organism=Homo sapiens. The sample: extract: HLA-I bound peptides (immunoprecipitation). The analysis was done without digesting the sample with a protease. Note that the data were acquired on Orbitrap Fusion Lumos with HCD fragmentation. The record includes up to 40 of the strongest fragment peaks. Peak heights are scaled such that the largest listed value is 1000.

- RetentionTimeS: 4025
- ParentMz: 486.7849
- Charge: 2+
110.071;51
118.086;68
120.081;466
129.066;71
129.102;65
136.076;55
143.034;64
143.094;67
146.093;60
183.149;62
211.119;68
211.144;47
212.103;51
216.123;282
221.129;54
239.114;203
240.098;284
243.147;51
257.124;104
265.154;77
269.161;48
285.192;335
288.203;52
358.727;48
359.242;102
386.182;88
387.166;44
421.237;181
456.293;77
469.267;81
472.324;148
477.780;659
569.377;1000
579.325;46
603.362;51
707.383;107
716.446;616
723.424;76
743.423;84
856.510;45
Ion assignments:
  120.081 F immonium
  183.149 internal PL-CO
  211.144 internal PL
  239.114 b2-H2O+
  240.098 b2-NH3+
  257.124 b2+
  285.192 y5++
  288.203 y2+
  358.727 y6++
  359.242 y3+
  386.182 b3-H2O+
  387.166 b3-NH3+
  421.237 b7++
  472.324 y4+
  477.780 precursor-H2O++
  569.377 y5+
  716.446 y6+
Proposed peptide: QQFPLARL
Assignment confidence: 0.99
Modified residues: none
Chemical formula: C45H73N13O11
Theoretical neutral mass: 971.5553 Da
Error: -0.0 ppm
Explained intensity: 72%
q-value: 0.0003
From protein: 5-taurinomethyluridine-[tRNA] synthase subunit MTO1, mitochondrial (MTO1, Q9Y2Z2)
Residues the ladder does not order: none